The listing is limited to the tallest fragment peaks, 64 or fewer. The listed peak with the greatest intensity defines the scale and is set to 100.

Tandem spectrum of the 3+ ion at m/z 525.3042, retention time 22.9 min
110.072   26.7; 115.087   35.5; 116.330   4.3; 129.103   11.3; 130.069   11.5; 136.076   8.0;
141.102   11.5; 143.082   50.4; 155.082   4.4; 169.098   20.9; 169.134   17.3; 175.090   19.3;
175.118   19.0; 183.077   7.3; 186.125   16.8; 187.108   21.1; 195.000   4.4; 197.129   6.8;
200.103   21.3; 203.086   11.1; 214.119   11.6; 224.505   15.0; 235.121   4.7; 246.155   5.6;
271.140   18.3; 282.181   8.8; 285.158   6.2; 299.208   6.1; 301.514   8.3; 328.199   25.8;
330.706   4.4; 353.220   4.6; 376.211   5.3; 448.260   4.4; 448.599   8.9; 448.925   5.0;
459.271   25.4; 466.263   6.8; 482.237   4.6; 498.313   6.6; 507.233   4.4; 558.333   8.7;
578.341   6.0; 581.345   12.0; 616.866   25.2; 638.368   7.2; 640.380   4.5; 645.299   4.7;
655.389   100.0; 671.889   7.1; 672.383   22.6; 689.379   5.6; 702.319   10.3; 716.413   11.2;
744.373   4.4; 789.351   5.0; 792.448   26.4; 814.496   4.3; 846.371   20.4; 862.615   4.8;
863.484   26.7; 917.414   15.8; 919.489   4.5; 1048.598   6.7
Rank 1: AAAQALK[Carbamidomethyl]AHPVVNAR
Probability correct: 90%
Calculated monoisotopic mass: 1572.8849 Da | Mass error: +3.8 ppm | Matched intensity: 63% | Protein: Dihydrolipoamide acetyltransferase component of pyruvate dehydrogenase complex (sucB, A0ABY6I6W8) | Order taken from the database: V12-N13
Fragment annotation:
110.072   26.7 "H immonium"; 115.087   35.5 "a2+"; 116.330   4.3 "?"; 129.103   11.3 "?"; 130.069   11.5 "?"; 136.076   8.0 "?";
141.102   11.5 "?"; 143.082   50.4 "b2+"; 155.082   4.4 "?"; 169.098   20.9 "?"; 169.134   17.3 "internal PV-CO"; 175.090   19.3 "?";
175.118   19.0 "y1+"; 183.077   7.3 "?"; 186.125   16.8 "a3+"; 187.108   21.1 "?"; 195.000   4.4 "?"; 197.129   6.8 "internal PV";
200.103   21.3 "internal AQ"; 203.086   11.1 "?"; 214.119   11.6 "b3+"; 224.505   15.0 "?"; 235.121   4.7 "internal HP"; 246.155   5.6 "y2+";
271.140   18.3 "internal AAQ"; 282.181   8.8 "?"; 285.158   6.2 "internal VNA"; 299.208   6.1 "internal LK[Carbamidomethyl]"; 301.514   8.3 "?"; 328.199   25.8 "y6++";
330.706   4.4 "?"; 353.220   4.6 "?"; 376.211   5.3 "?"; 448.260   4.4 "?"; 448.599   8.9 "?"; 448.925   5.0 "?";
459.271   25.4 "y4+"; 466.263   6.8 "?"; 482.237   4.6 "?"; 498.313   6.6 "?"; 507.233   4.4 "?"; 558.333   8.7 "y5+";
578.341   6.0 "?"; 581.345   12.0 "y10++"; 616.866   25.2 "y11++"; 638.368   7.2 "y6-NH3+"; 640.380   4.5 "?"; 645.299   4.7 "?";
655.389   100.0 "y6+"; 671.889   7.1 "?"; 672.383   22.6 "y12-NH3++"; 689.379   5.6 "?"; 702.319   10.3 "?"; 716.413   11.2 "y13++";
744.373   4.4 "?"; 789.351   5.0 "?"; 792.448   26.4 "y7+"; 814.496   4.3 "?"; 846.371   20.4 "?"; 862.615   4.8 "?";
863.484   26.7 "y8+"; 917.414   15.8 "?"; 919.489   4.5 "?"; 1048.598   6.7 "y9+"

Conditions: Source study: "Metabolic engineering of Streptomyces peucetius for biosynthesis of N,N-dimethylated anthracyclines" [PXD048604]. Species: Streptomyces peucetius subsp. caesius. The protease used was trypsin. Setup: Q Exactive HF, HCD.